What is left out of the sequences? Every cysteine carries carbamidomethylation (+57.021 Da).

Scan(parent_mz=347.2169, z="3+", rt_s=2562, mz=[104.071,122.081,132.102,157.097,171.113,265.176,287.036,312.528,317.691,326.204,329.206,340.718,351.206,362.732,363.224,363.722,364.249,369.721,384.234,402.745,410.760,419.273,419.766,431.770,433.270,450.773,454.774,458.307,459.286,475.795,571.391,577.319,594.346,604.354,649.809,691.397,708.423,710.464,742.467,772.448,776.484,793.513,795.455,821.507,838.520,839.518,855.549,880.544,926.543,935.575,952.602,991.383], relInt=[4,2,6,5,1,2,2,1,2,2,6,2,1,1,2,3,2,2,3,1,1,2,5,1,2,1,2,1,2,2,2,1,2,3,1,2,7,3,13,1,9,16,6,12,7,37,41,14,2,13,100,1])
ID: SPQRLRGLL
Confidence: almost certain, 99%
Alternative assignments: -
Formula: C45H82N16O12
Share of listed intensity explained: 56%
Bond coverage: 8 of 8
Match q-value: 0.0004
Protein: Collagen triple helix repeat-containing protein 1 (CTHRC1, Q96CG8)
Residues: 9-17
Species: Homo sapiens
Precursor neutral mass: 1038.629 Da
Stretches of unproven order: none
Labelled peaks:
132.102	y1
458.307	y4
571.391	y5
364.249	y6²⁺
855.549	y7
952.602	y8
369.721	b6²⁺
795.455	b7
454.774	b8²⁺
710.464	y6-NH3
838.520	y7-NH3
419.766	y7-NH3²⁺
935.575	y8-NH3
157.097	a2
171.113	int GL
708.423	int PQRLRG

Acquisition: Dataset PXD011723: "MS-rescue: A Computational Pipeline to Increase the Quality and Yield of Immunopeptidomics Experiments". Sample origin: Homo sapiens. The peptides under study were measured in the absence of a protease digestion step. These spectra were measured on Orbitrap Fusion Lumos.